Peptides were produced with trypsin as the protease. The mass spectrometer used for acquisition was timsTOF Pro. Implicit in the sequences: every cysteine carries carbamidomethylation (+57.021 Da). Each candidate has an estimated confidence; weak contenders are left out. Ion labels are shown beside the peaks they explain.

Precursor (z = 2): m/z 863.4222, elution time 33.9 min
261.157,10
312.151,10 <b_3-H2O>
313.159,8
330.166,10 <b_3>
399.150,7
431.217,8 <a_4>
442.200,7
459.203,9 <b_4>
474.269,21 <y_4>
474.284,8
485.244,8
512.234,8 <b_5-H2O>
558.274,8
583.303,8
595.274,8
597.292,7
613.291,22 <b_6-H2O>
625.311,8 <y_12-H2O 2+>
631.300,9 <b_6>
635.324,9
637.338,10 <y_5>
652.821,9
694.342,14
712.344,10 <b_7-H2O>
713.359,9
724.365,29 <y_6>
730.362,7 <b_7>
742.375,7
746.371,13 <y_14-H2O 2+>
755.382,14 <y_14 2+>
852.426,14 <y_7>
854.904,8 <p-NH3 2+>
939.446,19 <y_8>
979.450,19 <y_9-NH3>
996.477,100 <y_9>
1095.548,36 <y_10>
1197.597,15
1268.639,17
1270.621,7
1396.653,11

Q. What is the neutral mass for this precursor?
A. It comes to 1724.830 Da, via (m/z − 1.00728) × 2.

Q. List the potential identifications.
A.
1) ESIEATVGSQSYQQAK: 99%

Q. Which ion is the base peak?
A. That's y_9 at m/z 996.477, in other words the last 9 residues (GSQSYQQAK), charge 1+.

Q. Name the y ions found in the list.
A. y4, y5, y6, y7, y8, y9, y10 and y14.

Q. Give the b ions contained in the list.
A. b3, b4, b6 and b7.

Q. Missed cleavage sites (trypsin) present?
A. It has none.